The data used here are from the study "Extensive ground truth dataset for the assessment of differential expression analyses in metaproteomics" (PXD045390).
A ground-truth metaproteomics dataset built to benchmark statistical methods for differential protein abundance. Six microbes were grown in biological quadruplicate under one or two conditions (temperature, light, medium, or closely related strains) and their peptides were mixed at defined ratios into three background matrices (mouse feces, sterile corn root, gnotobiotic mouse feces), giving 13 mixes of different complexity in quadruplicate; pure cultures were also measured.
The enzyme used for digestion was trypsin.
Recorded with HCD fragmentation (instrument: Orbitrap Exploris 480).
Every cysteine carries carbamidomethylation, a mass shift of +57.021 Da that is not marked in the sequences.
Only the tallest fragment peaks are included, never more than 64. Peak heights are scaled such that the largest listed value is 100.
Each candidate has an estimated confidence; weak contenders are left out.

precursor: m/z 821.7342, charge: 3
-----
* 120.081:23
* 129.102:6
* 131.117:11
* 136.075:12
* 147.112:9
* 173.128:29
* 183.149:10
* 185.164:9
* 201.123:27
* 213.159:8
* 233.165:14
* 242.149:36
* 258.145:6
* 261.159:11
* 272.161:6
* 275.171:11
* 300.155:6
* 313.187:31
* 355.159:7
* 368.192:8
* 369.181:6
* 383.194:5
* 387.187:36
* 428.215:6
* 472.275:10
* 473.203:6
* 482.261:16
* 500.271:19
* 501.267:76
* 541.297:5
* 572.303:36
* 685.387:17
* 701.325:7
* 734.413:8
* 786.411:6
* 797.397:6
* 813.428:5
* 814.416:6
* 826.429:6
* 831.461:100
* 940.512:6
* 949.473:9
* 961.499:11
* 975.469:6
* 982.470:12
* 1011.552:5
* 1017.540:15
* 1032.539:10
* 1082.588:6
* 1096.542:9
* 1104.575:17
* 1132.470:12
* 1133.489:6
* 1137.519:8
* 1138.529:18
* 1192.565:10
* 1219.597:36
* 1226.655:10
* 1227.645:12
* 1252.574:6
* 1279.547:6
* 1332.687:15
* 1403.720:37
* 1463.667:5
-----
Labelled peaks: 120.081 -> immonium F, 129.102 -> y1-H2O, 136.075 -> immonium Y, 147.112 -> y1, 173.128 -> a2, 201.123 -> b2, 233.165 -> int(FL-CO), 258.145 -> y2-NH3, 261.159 -> int(FL), 272.161 -> b3, 275.171 -> y2, 300.155 -> int(ADI), 355.159 -> int(PEQ), 368.192 -> int(PGVN), 369.181 -> b4-H2O, 383.194 -> int(DIPG), 387.187 -> b4, 472.275 -> a5, 482.261 -> b5-H2O, 500.271 -> b5, 501.267 -> y4, 572.303 -> y5, 685.387 -> y6, 961.499 -> y8, 982.470 -> y18++, 1032.539 -> y9, 1192.565 -> y10
Sequence: TVADIPGVNGPSYCAEFLAPEQK [0.99]
Modified residues: only the fixed ones
Elemental formula: C109H167N27O36S
Monoisotopic mass: 2462.1788 Da
Mass error: +0.8 ppm
Share of listed intensity explained: 46%
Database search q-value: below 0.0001
Observed mass: 2462.181 Da
Stretches of unproven order: T1-V2, P6-Y13, E16-F17, P20-E21